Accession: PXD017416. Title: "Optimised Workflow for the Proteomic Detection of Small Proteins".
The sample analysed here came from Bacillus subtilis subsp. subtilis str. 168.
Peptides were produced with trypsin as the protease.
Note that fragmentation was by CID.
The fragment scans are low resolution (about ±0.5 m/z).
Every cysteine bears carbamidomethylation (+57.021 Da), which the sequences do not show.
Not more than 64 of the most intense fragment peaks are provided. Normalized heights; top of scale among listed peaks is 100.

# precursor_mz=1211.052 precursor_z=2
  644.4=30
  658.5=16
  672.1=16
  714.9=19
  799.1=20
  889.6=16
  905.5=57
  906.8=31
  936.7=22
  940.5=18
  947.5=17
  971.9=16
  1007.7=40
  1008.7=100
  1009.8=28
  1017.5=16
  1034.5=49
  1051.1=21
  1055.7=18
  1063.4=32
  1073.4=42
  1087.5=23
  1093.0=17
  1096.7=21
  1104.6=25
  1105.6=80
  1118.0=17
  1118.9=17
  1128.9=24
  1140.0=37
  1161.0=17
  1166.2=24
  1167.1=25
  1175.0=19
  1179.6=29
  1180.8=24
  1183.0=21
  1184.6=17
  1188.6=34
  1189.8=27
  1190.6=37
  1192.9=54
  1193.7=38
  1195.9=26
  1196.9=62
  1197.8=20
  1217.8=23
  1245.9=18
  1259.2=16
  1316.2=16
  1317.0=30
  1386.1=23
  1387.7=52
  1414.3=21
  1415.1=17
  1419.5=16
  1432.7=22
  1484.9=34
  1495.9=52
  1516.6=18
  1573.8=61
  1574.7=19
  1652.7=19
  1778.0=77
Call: [Delta:H(2)C(2)]-ILDFEPTFEVVAEGDDGDEAAR (40%)
Neutral mass: 2420.089 Da
Interpreted peaks:
  905.5 y9
  1034.5 y10
  1105.6 y11
  1432.7 y14
  1778.0 y17
  889.6 y17++
  644.4 b5
  1217.8 b10
  1317.0 b11
  1387.7 b12
  1573.8 b14
  1017.5 y10-NH3
  1087.5 y11-H2O
  1574.7 b14 isotope